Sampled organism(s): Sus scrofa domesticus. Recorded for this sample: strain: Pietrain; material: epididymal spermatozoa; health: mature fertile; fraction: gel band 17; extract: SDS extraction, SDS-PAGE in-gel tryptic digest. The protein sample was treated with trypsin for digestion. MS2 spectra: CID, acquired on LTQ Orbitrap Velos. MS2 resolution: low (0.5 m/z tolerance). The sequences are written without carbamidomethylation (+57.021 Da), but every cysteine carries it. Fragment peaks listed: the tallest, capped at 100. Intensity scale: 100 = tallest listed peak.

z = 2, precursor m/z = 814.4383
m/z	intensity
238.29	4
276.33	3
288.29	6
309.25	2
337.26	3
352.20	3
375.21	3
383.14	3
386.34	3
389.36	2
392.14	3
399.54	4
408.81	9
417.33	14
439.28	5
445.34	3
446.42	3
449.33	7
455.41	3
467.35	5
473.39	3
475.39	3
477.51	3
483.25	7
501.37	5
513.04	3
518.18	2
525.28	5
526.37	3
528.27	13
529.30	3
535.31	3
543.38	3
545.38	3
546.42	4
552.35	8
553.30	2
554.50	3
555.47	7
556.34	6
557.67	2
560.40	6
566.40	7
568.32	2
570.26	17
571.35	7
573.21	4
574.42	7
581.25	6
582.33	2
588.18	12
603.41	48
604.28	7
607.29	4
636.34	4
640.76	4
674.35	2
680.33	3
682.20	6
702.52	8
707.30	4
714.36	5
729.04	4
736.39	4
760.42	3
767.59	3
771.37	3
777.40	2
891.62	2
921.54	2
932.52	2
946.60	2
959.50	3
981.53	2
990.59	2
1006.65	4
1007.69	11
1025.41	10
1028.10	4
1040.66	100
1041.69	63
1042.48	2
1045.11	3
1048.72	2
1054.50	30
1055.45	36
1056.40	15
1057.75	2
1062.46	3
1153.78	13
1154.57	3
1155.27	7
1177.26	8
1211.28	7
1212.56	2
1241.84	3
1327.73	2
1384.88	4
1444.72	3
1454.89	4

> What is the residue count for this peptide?
Its length is 15 residues.

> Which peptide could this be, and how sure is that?
TAAGSSLPQLVWELR (0.90)

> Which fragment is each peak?
y2 288.29 | y3 417.33 | b6 475.39 | b7-H2O 570.26 | b7-H2O 13C 571.35 | b7 588.18 | y4 603.41 | y4 13C 604.28 | y5 702.52 | b11-H2O 1007.69 | b11 1025.41 | y8 1040.66 | y8 13C 1041.69 | y9 1153.78 | y11 1327.73 | y12 1384.88

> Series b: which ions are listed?
b6, b7 and b11.